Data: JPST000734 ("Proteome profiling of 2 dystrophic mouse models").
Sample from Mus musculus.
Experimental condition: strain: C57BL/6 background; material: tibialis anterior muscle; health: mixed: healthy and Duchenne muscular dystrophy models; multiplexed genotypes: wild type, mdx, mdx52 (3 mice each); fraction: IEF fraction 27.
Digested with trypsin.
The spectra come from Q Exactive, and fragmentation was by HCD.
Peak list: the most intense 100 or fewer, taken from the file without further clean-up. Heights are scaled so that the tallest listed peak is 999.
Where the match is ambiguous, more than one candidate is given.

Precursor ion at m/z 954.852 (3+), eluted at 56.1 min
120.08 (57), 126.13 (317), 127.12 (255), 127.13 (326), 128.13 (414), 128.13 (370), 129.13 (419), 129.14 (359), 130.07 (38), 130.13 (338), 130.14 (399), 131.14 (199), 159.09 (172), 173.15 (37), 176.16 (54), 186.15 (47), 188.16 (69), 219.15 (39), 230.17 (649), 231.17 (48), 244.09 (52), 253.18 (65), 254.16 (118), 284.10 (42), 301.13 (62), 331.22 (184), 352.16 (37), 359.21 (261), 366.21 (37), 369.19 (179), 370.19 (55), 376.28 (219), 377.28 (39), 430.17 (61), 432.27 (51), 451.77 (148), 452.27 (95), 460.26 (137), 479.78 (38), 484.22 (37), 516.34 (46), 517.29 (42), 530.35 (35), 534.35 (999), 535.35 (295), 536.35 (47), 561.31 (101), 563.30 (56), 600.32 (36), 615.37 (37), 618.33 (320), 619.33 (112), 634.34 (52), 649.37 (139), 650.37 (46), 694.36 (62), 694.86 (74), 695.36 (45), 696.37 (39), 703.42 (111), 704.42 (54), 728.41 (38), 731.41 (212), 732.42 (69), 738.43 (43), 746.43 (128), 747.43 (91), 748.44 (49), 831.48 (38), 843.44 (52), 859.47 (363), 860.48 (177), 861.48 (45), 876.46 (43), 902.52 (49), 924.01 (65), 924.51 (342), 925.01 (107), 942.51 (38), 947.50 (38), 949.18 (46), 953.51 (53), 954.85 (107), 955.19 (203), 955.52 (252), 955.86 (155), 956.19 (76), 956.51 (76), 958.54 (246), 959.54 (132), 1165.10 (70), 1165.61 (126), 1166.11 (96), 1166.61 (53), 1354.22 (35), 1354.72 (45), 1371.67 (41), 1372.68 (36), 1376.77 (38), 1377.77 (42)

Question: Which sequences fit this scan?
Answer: (tmt)-ETTGIQVWNEVFVIDRPN(deam)GTK(tmt)
Chance of being right: 0.99

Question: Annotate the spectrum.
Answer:
y1 +K(tmt)	376.28
y3 +GT	534.35
y4 +N(deam)	649.37
y5 +P	746.43
y6 +R	902.52
y6 2+	451.77
y10	1376.77
y11 2+ +V	738.43
b1 +(tmt)-E	359.21
b2 +T	460.26
b3 +T	561.31
b4 +G	618.33
b5 +I	731.41
b6 +Q	859.47
b7 +V	958.54
b18 2+	1165.10
y3-H2O	516.34
y5-H2O	728.41
b4-H2O	600.32
a1	331.22
a2	432.27
a5	703.42
a6	831.48
parent-NH3 3+	949.18
parent 3+	954.85
internal NE	244.09
internal RP	254.16
internal WN	301.13
internal DRP	369.19
internal WNE	430.17
internal DRPN(deam)	484.22
immonium F	120.08
immonium W	159.09
tag ion	230.17
reporter	126.13
reporter	127.12
reporter	127.13
reporter	128.13
reporter	128.13
reporter	129.13
reporter	129.14
reporter	130.13
reporter	130.14
reporter	131.14
tag ion isotope	231.17
internal DRP isotope	370.19
y1 isotope	377.28
y6 2+ isotope	452.27
y3 isotope	535.35
y3 2nd isotope	536.35
b4 isotope	619.33
y4 isotope	650.37
a5 isotope	704.42
b5 isotope	732.42
y5 isotope	747.43
b6 isotope	860.48
b6 2nd isotope	861.48
parent 3+ isotope	955.19
parent 3+ 2nd isotope	955.52
parent 3+ 3rd isotope	955.86
b7 isotope	959.54
b18 2+ isotope	1165.61
b18 2+ 2nd isotope	1166.11
b18 2+ 3rd isotope	1166.61
y10 isotope	1377.77